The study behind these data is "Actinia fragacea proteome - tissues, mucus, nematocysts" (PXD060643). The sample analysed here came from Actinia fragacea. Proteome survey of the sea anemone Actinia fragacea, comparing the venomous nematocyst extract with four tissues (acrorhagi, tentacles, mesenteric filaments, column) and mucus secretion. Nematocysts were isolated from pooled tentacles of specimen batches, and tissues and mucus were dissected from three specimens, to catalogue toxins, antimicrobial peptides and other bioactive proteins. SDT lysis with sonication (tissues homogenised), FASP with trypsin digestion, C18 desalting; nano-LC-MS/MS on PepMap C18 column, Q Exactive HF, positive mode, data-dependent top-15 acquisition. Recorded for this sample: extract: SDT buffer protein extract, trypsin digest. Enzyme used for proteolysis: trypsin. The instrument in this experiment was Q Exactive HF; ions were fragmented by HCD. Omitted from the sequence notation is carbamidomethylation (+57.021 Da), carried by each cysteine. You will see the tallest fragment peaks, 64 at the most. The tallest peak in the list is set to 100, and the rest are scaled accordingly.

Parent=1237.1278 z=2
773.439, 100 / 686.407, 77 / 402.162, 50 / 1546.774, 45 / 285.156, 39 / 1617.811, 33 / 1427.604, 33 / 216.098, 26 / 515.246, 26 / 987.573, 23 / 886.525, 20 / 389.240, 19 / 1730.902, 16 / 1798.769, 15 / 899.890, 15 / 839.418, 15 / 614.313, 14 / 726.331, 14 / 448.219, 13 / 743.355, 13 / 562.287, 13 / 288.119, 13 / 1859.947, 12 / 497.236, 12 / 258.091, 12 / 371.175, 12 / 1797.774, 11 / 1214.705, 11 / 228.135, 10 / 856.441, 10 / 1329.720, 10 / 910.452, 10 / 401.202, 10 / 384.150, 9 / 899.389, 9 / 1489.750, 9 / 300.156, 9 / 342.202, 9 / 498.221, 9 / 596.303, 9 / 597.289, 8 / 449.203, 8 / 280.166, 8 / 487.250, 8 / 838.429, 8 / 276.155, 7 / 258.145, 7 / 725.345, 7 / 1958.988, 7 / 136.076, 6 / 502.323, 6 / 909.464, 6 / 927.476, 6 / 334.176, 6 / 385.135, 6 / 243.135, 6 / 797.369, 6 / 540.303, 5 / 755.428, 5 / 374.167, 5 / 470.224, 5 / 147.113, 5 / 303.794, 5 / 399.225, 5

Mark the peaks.
y1 147.113; b2 216.098; internal NL 228.135; internal EI 243.135; y2-H2O 258.145; y2 276.155; internal TGE 288.119; internal GEI 300.156; internal EIV 342.202; a4 374.167; b4-H2O 384.150; b4-NH3 385.135; y3 389.240; internal GEIV 399.225; internal TGEI 401.202; b4 402.162; a5 487.250; b5-H2O 497.236; b5-NH3 498.221; y4 502.323; b5 515.246; internal PSLLE 540.303; b6-H2O 596.303; b6-NH3 597.289; b6 614.313; y6 686.407; b7-H2O 725.345; b7-NH3 726.331; b7 743.355; y7-H2O 755.428; y7 773.439; b8-H2O 838.429; b8-NH3 839.418; b8 856.441; y8 886.525; b9-H2O 909.464; b9-NH3 910.452; b9 927.476; y9 987.573; y11 1214.705; y12 1329.720; y13 1489.750; y14 1546.774; y15 1617.811; y16 1730.902; y17 1859.947; y18 1958.988

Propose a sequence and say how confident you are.
NTGEIVELAGCDNLTISPSLLEK
Certainty: 99%

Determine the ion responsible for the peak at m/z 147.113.
You are looking at y1 at m/z 147.113, which corresponds to the last residue (K), charge 1+.

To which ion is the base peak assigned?
That peak, m/z 773.439, is y7: the last 7 residues (SPSLLEK), charge 1+.